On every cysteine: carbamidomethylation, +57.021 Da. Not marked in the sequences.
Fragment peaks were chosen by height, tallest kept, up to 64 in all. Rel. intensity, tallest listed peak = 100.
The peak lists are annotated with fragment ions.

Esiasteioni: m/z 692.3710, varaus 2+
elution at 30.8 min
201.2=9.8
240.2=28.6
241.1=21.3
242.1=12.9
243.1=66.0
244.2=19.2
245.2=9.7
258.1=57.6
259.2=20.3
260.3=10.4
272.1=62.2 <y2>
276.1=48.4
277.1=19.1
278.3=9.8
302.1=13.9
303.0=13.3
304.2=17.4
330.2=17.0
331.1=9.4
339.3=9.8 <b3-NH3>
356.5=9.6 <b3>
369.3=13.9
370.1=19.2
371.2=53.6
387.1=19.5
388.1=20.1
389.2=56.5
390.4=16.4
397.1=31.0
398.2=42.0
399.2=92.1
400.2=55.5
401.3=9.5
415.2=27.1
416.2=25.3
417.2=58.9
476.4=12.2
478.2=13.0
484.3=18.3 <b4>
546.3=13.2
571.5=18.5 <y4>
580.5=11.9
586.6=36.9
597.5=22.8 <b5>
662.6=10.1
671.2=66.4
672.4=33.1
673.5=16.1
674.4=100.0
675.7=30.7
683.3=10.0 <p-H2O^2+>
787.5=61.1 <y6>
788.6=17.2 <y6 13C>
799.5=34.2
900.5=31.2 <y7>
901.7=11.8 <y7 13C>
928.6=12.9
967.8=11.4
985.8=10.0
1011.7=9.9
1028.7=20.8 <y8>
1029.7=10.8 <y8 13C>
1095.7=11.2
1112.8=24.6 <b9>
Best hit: INQQLDTK[+43.0058]QPR
Assignment confidence: 90%
Not ruled out: n/a
Error: +0.6 ppm
Intensity explained: 19%
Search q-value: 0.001

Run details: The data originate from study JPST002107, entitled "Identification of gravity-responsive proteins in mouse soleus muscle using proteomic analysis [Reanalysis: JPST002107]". Taxon: Mus musculus. The peptides result from digestion with trypsin. MS/MS on LTQ Orbitrap Elite, fragmentation by CID. Low-resolution MS/MS; allow 0.5 m/z on fragment masses.